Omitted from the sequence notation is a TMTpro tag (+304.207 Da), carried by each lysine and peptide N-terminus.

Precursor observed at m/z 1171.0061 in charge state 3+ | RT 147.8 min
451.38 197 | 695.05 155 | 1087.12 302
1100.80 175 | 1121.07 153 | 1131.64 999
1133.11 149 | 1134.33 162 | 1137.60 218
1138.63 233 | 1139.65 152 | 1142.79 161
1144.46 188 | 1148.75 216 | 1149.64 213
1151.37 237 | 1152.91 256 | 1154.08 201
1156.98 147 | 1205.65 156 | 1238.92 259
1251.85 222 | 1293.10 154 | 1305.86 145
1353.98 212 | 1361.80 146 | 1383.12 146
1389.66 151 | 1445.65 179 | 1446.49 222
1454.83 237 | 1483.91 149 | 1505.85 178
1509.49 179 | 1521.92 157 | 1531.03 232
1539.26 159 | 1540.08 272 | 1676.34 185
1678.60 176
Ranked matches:
#1 EPPQLVLGLHFLGPNAGEVTQGFALGIK [highly likely, 90%]
Monoisotopic mass: 3509.9896 Da
Share of listed intensity explained: 36%
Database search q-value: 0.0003
Source protein: Thioredoxin reductase 2, mitochondrial (TXNRD2, Q9NNW7)
Location: 455-482
Precursor neutral mass: 3509.996 Da
Annotated peaks: {"b18^2+": 1087.12, "y9": 1238.92, "b8": 1138.63, "b27^2+": 1531.03, "b9 or b21^2+": 1251.85, "y8 or b19^2+": 1137.60, "b23^2+": 1353.98, "y1": 451.38, "b25^2+": 1445.65, "y12-H2O": 1505.85, "y27^2+": 1539.26, "b27-H2O^2+": 1521.92, "b10^2+": 695.05, "b8 iso1": 1139.65, "b24^2+": 1389.66}

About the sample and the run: The sample was obtained from Homo sapiens. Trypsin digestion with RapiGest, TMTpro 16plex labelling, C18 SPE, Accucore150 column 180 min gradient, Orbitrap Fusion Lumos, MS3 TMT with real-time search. The sample: strain: HEK293T; material: cultured cells; extract: AHA-labelled newly synthesized proteins, streptavidin enrichment. Peptides were produced with trypsin as the protease. Instrument used: Orbitrap Fusion Lumos. Fragmentation used: CID. The fragment scans are low resolution (about ±0.5 m/z).